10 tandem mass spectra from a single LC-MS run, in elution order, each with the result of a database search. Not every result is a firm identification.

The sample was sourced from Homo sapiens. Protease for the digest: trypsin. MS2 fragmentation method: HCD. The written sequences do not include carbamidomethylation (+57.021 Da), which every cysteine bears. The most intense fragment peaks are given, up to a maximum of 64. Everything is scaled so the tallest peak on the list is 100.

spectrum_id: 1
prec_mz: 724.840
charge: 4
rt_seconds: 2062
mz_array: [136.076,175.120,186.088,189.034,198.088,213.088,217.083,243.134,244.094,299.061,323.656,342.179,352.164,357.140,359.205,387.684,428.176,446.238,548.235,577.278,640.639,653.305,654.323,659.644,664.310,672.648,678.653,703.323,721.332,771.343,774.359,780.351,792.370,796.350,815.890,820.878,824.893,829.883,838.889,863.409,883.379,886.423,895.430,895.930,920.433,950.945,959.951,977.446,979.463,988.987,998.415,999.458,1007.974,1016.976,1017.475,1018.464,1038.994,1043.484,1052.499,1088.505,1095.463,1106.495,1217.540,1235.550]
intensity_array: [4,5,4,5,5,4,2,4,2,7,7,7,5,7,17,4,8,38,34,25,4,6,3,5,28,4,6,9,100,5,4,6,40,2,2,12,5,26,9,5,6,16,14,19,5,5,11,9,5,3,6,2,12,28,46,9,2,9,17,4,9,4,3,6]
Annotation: {"y1": 175.12, "y3": 359.21, "y4": 446.24, "y5": 577.28, "y6": 664.31, "y7": 721.33, "y8": 792.37, "y9": 863.41, "y10": 920.43, "y11": 977.45, "y12": 1106.50, "b2": 217.08, "b13": 1235.55, "b18++": 838.89, "b19++": 895.43, "b20++": 959.95, "b22++": 1016.98, "b23++": 1052.50, "y3-NH3": 342.18, "y6-H2O++": 323.66, "y7-H2O": 703.32, "y7-H2O++": 352.16, "y8-H2O": 774.36, "y8-H2O++": 387.68, "b4-H2O": 357.14, "b5-H2O": 428.18, "b13-H2O": 1217.54, "b17-H2O++": 780.35, "b18-H2O++": 829.88, "b19-H2O++": 886.42, "b20-H2O++": 950.95, "b21-H2O++": 979.46, "b22-H2O++": 1007.97, "b23-H2O++": 1043.48, "int GGA": 186.09, "int LE": 243.13, "int EGG": 244.09, "b19++ isotope": 895.93, "b22++ isotope": 1017.48}
Candidates, best first: {"ESSAAQAGSHATHPGTSVLEGGAAGSMSPSR selected as M+1": "90%"}
Chemical formula: C116H187N39O46S
Calculated mass: 2894.3213 Da
Intensity explained: 79%
Protein: NHS-like protein 1 (NHSL1, Q5SYE7)

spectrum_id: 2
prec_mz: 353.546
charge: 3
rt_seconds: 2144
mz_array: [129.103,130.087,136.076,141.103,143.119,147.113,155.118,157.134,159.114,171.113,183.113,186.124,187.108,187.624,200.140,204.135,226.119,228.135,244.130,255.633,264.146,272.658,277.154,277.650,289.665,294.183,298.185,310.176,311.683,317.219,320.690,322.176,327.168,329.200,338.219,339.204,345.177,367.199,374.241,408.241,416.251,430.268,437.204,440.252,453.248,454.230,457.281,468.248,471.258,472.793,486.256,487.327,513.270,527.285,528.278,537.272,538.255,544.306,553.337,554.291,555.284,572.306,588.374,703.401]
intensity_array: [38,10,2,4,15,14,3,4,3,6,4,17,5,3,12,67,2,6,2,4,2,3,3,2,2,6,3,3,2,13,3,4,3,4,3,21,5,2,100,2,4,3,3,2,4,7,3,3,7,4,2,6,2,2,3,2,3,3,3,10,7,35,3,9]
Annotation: {"y1": 147.11, "y2": 204.14, "y3": 317.22, "y3++": 159.11, "y4": 374.24, "y4++": 187.62, "y5": 487.33, "y6": 588.37, "y7": 703.40, "y8++": 416.25, "y9++": 472.79, "b2": 228.14, "b4": 471.26, "b5": 572.31, "y1-H2O": 129.10, "y1-NH3": 130.09, "y2-H2O": 186.12, "y2-NH3": 187.11, "b3-H2O": 338.22, "b3-NH3": 339.20, "b4-H2O": 453.25, "b4-NH3": 454.23, "b5-H2O": 554.29, "b5-NH3": 555.28, "b5-H2O++": 277.65, "a2": 200.14, "int LG-CO": 143.12, "int LG": 171.11, "int KD": 244.13, "int KDT-H2O": 327.17, "int KDT": 345.18}
Candidates, best first: {"NLKDTLGIGK": "50%", "NLKDTLGLGK": "50%"}
Mass alone cannot separate the I and L versions.

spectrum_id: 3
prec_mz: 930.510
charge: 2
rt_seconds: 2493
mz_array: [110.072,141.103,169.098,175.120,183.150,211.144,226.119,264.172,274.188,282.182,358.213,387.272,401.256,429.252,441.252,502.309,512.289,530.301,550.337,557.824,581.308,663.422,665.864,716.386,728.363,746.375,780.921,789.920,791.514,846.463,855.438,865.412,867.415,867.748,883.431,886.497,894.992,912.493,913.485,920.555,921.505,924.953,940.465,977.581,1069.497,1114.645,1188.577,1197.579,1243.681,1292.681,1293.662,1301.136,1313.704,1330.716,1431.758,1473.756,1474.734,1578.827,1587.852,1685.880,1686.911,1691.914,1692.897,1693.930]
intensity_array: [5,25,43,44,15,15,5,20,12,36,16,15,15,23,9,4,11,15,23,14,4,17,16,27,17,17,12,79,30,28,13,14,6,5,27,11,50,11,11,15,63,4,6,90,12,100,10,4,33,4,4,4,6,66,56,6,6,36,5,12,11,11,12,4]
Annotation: {"y1": 175.12, "y2": 274.19, "y3": 387.27, "y4": 550.34, "y5": 663.42, "y6": 791.51, "y7": 920.56, "y8": 977.58, "y9": 1114.65, "y9++": 557.82, "y10": 1243.68, "y11": 1330.72, "y11++": 665.86, "y12": 1431.76, "y12++": 716.39, "y13": 1578.83, "y13++": 789.92, "y14": 1691.91, "y14++": 846.46, "y15++": 894.99, "b2": 169.10, "b3": 282.18, "b4": 429.25, "b5": 530.30, "b7": 746.38, "b8": 883.43, "b9": 940.47, "b10": 1069.50, "b13": 1473.76, "b15": 1685.88, "y13-H2O++": 780.92, "b3-H2O": 264.17, "b5-H2O": 512.29, "b7-H2O": 728.36, "b12-H2O": 1292.68, "b12-NH3": 1293.66, "a2": 141.10, "a4": 401.26, "a8": 855.44, "parent-H2O++": 921.51, "int PI-CO": 183.15, "int PI": 211.14, "int PIF": 358.21, "imm(H)": 110.07}
Candidates, best first: {"APIFTSEHGEKLYLVR": "99%"}
Chemical formula: C86H134N22O24
Calculated mass: 1858.9941 Da
Intensity explained: 89%
Protein: Cytoplasmic protein NCK2 (NCK2, O43639)

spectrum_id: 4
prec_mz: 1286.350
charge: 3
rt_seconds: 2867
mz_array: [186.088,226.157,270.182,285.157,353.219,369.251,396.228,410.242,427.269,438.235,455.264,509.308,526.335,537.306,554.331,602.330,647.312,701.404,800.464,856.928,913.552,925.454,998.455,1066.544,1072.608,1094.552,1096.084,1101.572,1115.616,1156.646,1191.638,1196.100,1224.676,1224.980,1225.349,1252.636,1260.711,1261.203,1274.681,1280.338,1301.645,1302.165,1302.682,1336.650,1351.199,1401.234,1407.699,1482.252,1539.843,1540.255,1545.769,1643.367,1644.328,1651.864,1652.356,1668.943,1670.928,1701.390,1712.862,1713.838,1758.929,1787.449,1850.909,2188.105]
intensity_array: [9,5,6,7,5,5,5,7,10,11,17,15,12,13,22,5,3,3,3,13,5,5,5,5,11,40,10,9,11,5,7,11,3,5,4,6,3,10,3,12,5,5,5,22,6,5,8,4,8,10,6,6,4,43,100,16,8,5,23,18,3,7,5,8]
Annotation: {"y7": 647.31, "y10": 998.46, "y13": 1336.65, "y14": 1407.70, "y17": 1712.86, "y17++": 856.93, "y18++": 925.45, "y22": 2188.11, "y22++": 1094.55, "y26++": 1301.65, "y27++": 1351.20, "y29++": 1482.25, "y32++": 1651.86, "y33++": 1701.39, "b2": 186.09, "b3": 285.16, "b5": 455.26, "b6": 554.33, "b16": 1668.94, "b21++": 1072.61, "b23++": 1156.65, "b25++": 1260.71, "y32-NH3++": 1643.37, "b5-NH3": 438.24, "b6-NH3": 537.31, "a5": 427.27, "a6": 526.34, "parent-NH3+++": 1280.34, "int PK": 226.16, "int VGL": 270.18, "int VGLV": 369.25, "int APQI": 410.24, "int PKNYV": 602.33, "int PKNYVV": 701.40, "b25++ isotope": 1261.20, "y32++ isotope": 1652.36}
Candidates, best first: {"GQVGLVPKNYVVVLSDGPALHPAHAPQISYTGPSSSGR selected as M+1": "90%"}
Chemical formula: C172H271N49O52
Calculated mass: 3855.0068 Da
Intensity explained: 72%
Protein: Cytoplasmic protein NCK2 (NCK2, O43639)

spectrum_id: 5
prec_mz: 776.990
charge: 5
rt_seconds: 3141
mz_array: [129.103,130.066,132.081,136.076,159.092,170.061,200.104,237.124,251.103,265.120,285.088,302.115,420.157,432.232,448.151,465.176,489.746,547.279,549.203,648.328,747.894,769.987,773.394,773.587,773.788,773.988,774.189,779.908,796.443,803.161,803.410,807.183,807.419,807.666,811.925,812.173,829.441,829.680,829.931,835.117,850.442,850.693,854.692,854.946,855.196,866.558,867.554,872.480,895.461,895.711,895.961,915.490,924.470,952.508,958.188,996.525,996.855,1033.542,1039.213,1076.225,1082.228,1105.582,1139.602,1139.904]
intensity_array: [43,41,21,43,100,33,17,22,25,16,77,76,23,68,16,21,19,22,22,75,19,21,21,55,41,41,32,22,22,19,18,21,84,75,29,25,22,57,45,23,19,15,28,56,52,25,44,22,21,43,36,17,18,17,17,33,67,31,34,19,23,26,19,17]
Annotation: {"y3": 547.28, "y4": 648.33, "y6++": 432.23, "y7++": 489.75, "y14++": 952.51, "y18+++": 796.44, "y20+++": 872.48, "y21+++": 915.49, "y22+++": 958.19, "y23+++": 996.53, "y24+++": 1039.21, "y26+++": 1105.58, "b2": 302.12, "b3": 465.18, "parent-NH3^5": 773.39, "imm(Y)": 136.08, "imm(W)": 159.09, "y23+++ isotope": 996.86}
Candidates, best first: {"WDYTAQQDQELDIKKNERLWLLDDSKTWWR selected as M+1": "60%", "WDYTAQQDQELDIKKN(deam)ERLWLLDDSKTWWR": "10%", "WDYTAQQ(deam)DQELDIKKNERLWLLDDSKTWWR": "5%", "WDYTAQ(deam)QDQELDIKKNERLWLLDDSKTWWR": "5%"}
Protein: Cytoplasmic protein NCK2 (NCK2, O43639)

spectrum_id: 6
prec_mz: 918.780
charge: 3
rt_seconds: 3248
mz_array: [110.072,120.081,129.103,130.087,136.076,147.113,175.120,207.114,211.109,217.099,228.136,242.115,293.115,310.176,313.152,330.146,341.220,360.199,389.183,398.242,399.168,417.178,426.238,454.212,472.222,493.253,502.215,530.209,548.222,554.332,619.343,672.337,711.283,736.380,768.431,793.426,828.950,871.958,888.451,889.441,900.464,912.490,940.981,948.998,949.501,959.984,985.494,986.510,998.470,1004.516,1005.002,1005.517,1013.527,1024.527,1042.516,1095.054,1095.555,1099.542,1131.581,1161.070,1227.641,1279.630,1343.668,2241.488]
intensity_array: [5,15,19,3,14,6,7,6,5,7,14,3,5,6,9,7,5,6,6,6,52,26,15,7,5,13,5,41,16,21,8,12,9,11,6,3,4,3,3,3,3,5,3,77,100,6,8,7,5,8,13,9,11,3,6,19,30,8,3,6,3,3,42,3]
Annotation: {"y1": 175.12, "y5": 619.34, "y5++": 310.18, "y8": 888.45, "y9": 985.49, "y9++": 493.25, "y10": 1042.52, "y11": 1099.54, "y13": 1343.67, "y13++": 672.34, "y14++": 736.38, "y17++": 871.96, "y18++": 900.46, "y19++": 949.00, "y20++": 1013.53, "y21++": 1095.05, "y20-H2O++": 1004.52, "y20-NH3++": 1005.00, "b3-H2O": 330.15, "b4-H2O": 417.18, "b5-H2O": 548.22, "b6-H2O": 711.28, "int PGS": 242.12, "int YE": 293.12, "int PGSA": 313.15, "int PGSAL": 426.24, "int PGSALK": 554.33, "imm(F)": 120.08, "imm(Y)": 136.08, "y19++ isotope": 949.50, "y21++ isotope": 1095.56}
Candidates, best first: {"Q(deam)AFSMYEPGSALKPFGGPPGDELTTR": "95%"}
Chemical formula: C123H184N30O40S
Calculated mass: 2753.3007 Da
Intensity explained: 67%
Protein: ARF GTPase-activating protein GIT1 (GIT1, Q9Y2X7)

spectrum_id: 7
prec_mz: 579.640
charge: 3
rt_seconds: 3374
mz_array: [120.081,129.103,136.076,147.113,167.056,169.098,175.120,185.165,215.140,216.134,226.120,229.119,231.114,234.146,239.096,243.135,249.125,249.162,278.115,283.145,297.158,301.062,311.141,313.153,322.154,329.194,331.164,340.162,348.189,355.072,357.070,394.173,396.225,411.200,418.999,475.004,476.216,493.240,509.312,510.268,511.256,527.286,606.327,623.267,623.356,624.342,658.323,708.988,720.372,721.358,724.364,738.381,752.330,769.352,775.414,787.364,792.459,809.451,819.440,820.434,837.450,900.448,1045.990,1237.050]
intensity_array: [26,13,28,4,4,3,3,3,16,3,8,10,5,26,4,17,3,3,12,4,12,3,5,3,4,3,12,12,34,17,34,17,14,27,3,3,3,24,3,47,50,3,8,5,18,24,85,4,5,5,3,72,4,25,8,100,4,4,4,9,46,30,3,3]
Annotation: {"y1": 147.11, "y2": 234.15, "y3": 348.19, "y4": 511.26, "y5": 658.32, "y6": 787.36, "y7": 900.45, "b3": 340.16, "b4": 411.20, "b5": 510.27, "b6": 623.36, "b7": 738.38, "b8": 837.45, "y1-H2O": 129.10, "y2-H2O": 216.13, "y3-NH3": 331.16, "y6-H2O": 769.35, "b3-H2O": 322.15, "b4-NH3": 394.17, "b5-NH3": 493.24, "b6-NH3": 606.33, "b7-H2O": 720.37, "b7-NH3": 721.36, "b8-H2O": 819.44, "a8": 809.45, "int LE-CO": 215.14, "int PQ": 226.12, "int LD": 229.12, "int LE": 243.14, "int YN": 278.12, "int FY-CO": 283.15, "int PQA": 297.16, "int FY": 311.14, "int PQAV": 396.23, "int PQAVL": 509.31, "int PQAVLD": 624.34, "imm(F)": 120.08, "imm(Y)": 136.08}
Candidates, best first: {"NPQAVLDVLEFYNSK": "90%"}
Chemical formula: C79H121N19O25
Calculated mass: 1735.8781 Da
Intensity explained: 86%

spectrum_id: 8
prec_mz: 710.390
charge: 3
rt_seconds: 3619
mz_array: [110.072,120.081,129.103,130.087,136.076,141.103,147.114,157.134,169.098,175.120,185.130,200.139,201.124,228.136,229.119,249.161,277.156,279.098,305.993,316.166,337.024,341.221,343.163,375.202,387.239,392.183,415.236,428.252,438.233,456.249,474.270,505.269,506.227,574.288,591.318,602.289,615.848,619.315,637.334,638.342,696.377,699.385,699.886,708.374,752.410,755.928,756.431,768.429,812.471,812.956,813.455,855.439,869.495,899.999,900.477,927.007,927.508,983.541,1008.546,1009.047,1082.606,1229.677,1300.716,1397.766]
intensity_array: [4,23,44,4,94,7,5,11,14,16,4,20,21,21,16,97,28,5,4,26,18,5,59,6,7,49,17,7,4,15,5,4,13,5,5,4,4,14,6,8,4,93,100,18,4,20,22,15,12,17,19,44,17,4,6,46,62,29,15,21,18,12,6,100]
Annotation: {"y1": 175.12, "y3": 375.20, "y4": 474.27, "y5": 637.33, "y6": 708.37, "y7": 855.44, "y8": 983.54, "y9": 1082.61, "y10": 1229.68, "y11": 1300.72, "y12": 1397.77, "y12++": 699.39, "y13++": 755.93, "y14++": 812.96, "y15++": 869.50, "y16++": 927.01, "y17++": 1008.55, "b2": 277.16, "b3": 392.18, "b4": 505.27, "b5": 619.32, "b8": 900.48, "b5-NH3": 602.29, "a2": 249.16, "a5": 591.32, "int PA-CO": 141.10, "int PA": 169.10, "int LN-CO": 200.14, "int DL-CO": 201.12, "int LN": 228.14, "int DL": 229.12, "int YD": 279.10, "int PAF": 316.17, "int LNI": 341.22, "int DLN": 343.16, "int PAFV": 415.24, "int DLNI": 456.25, "int YDLN": 506.23, "imm(F)": 120.08, "imm(Y)": 136.08, "y12++ isotope": 699.89, "y13++ isotope": 756.43, "y14++ isotope": 813.46, "y16++ isotope": 927.51, "y17++ isotope": 1009.05}
Candidates, best first: {"IYDLNIPAFVKFAYVAER": "99%"}
Chemical formula: C103H153N23O26
Calculated mass: 2128.1357 Da
Intensity explained: 88%
Protein: Cytoplasmic protein NCK2 (NCK2, O43639)

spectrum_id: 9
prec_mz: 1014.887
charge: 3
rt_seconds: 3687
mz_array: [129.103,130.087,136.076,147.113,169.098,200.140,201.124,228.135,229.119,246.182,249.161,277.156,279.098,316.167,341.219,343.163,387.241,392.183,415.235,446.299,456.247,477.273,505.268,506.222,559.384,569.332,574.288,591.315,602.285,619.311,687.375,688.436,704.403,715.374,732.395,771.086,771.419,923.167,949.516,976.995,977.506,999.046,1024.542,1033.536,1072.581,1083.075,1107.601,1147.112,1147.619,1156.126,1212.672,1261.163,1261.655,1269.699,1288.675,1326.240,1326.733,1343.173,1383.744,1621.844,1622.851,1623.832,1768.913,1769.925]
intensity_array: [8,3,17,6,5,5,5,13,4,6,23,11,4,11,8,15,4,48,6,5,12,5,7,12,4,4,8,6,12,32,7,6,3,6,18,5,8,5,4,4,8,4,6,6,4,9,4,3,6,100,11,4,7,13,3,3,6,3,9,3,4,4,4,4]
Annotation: {"y1": 147.11, "y2": 246.18, "y4": 446.30, "y5": 559.38, "y11": 1288.68, "y14": 1621.84, "y15": 1768.91, "y19++": 1107.60, "y20++": 1156.13, "y21++": 1212.67, "y22++": 1269.70, "y23++": 1326.24, "y24++": 1383.74, "b2": 277.16, "b3": 392.18, "b4": 505.27, "b5": 619.31, "b6": 732.40, "y1-H2O": 129.10, "y1-NH3": 130.09, "y20-H2O++": 1147.11, "y20-NH3++": 1147.62, "b5-NH3": 602.29, "b6-NH3": 715.37, "a2": 249.16, "a4": 477.27, "a5": 591.32, "a6": 704.40, "int PA": 169.10, "int LN-CO": 200.14, "int LS": 201.12, "int LN": 228.14, "int DL": 229.12, "int YD": 279.10, "int PAF": 316.17, "int LNI": 341.22, "int DLN": 343.16, "int PAFV": 415.24, "int DLNI": 456.25, "imm(Y)": 136.08, "y23++ isotope": 1326.73, "y14 isotope": 1622.85, "y15 isotope": 1769.93}
Candidates, best first: {"IYDLNIPAFVKFAYVAEREDELSLVK": "99%"}
Chemical formula: C143H220N32O41
Calculated mass: 3041.6114 Da
Intensity explained: 80%
Protein: Cytoplasmic protein NCK2 (NCK2, O43639)

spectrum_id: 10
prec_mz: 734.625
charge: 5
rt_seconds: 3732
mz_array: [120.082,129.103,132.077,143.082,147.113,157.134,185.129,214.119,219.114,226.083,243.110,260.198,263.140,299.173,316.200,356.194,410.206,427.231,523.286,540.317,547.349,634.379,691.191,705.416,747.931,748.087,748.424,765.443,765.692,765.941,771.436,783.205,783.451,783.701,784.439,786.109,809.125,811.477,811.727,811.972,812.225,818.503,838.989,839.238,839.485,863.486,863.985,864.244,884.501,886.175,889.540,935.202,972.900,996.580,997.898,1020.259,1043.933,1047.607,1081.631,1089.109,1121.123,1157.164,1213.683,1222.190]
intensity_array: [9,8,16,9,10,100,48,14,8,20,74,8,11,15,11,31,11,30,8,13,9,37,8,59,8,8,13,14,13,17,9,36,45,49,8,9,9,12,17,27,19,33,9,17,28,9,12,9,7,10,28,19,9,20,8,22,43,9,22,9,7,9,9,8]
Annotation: {"y1": 147.11, "y2": 260.20, "y5": 547.35, "y6": 634.38, "y7": 705.42, "y8": 818.50, "y9": 889.54, "y20++": 1089.11, "y24+++": 886.18, "y25+++": 935.20, "y26+++": 972.90, "y27+++": 996.58, "y28+++": 1020.26, "y29+++": 1043.93, "y30+++": 1081.63, "b2": 185.13, "b3": 299.17, "b4": 427.23, "b5": 540.32, "y1-H2O": 129.10, "b4-NH3": 410.21, "b5-NH3": 523.29, "a2": 157.13, "int AA": 143.08, "int AAA": 214.12, "int NQ": 243.11, "int INQ": 356.19, "imm(F)": 120.08}
Candidates, best first: {"AINQIAAALFTIHKGSIEDRLKEFLALASSSLLK": "99%"}
Chemical formula: C167H278N44O48
Calculated mass: 3668.0665 Da
Intensity explained: 57%
Protein: Nck-associated protein 1 (NCKAP1, Q9Y2A7)